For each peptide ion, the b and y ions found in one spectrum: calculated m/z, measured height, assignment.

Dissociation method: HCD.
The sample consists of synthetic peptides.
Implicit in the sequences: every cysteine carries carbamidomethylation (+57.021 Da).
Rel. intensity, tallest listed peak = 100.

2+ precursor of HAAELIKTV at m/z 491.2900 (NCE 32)
110.071 59 imm H
118.086 6 y1
209.103 65 b2
219.134 49 y2
280.140 12 b3
347.229 23 y3
382.227 1 b7^2
409.183 42 b4
432.751 35 b8^2
460.313 3 y4
522.267 100 b5
635.351 66 b6
763.446 9 b7
773.477 5 y7
844.514 4 y8

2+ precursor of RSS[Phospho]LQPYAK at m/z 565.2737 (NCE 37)
147.113 38 y1
218.150 50 y2
244.140 16 b2
326.644 10 b5^2
375.171 4 b6^2
381.213 11 y3
411.139 2 b3
478.266 46 y4
524.223 4 b4
652.281 100 b5
719.409 2 y6
912.398 8 b7
983.435 3 b8

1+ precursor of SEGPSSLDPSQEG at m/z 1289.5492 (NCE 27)
333.140 6 y3
371.156 2 b4
420.173 4 y4
458.188 3 b5
517.225 100 y5
545.220 5 b6
632.252 33 y6
658.304 8 b7
745.336 6 y7
773.331 49 b8
832.368 5 y8
870.384 2 b9
957.416 7 b10
1016.453 12 y10
1073.475 26 y11
1085.475 12 b11
1214.517 15 b12

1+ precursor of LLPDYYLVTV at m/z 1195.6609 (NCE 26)
219.134 3 y2
227.175 3 b2
439.255 3 b4
594.350 3 y5
602.318 13 b5
765.382 100 b6
878.466 66 b7
969.493 37 y8
977.534 71 b8
1078.582 16 b9

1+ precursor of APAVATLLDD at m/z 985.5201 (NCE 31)
169.097 31 b2
240.134 43 b3
339.203 100 b4
362.156 11 y3
410.240 35 b5
511.287 33 b6
576.288 5 y5
624.372 33 b7
647.325 5 y6
737.456 8 b8
852.483 7 b9

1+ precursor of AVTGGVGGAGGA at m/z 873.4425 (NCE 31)
204.098 27 y3
386.203 100 b5
389.178 88 y6
485.272 25 b6
545.268 25 y8
599.315 40 b8
602.289 43 y9
670.352 43 b9
703.337 27 y10

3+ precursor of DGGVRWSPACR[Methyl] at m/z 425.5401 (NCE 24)
173.056 13 b2
189.135 5 y1
230.077 7 b3
243.127 1 b5^2
259.131 61 y4^2
302.647 4 y5^2
349.165 15 y2
379.683 6 b7^2
420.202 30 y3
473.737 22 y7^2
485.247 7 b5
517.255 100 y4
523.272 23 y8^2
551.782 91 y9^2
580.293 40 y10^2
604.287 6 y5
671.326 7 b6
758.358 21 b7
790.366 2 y6